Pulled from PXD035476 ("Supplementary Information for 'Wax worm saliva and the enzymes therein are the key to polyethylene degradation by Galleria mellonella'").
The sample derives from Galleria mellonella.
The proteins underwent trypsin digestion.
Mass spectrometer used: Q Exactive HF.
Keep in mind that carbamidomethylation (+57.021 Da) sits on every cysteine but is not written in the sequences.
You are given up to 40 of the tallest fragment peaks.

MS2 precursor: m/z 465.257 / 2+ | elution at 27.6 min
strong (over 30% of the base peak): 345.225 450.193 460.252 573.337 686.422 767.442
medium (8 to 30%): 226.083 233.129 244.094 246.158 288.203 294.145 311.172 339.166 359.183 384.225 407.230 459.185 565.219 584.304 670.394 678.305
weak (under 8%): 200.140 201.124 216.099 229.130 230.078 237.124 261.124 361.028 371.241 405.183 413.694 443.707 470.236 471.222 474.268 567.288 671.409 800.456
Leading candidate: ENLLDVAR (99%)
Mods: none
Monoisotopic mass: 928.4978 Da
Matched intensity: 48%
Backbone bonds with an ion: 5 of 7
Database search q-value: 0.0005
Protein: T-complex protein 1 subunit zeta (LOC113515052, A0A6J1WSA6)
Position in protein: 146-153
Measured neutral mass: 928.499 Da
Annotation:
- a2, 216.099
- b2-H2O, 226.083
- y2-NH3, 229.130
- b2, 244.094
- y2, 246.158
- b3-H2O, 339.166
- y3, 345.225
- y4, 460.252
- y5, 573.337
- y6, 686.422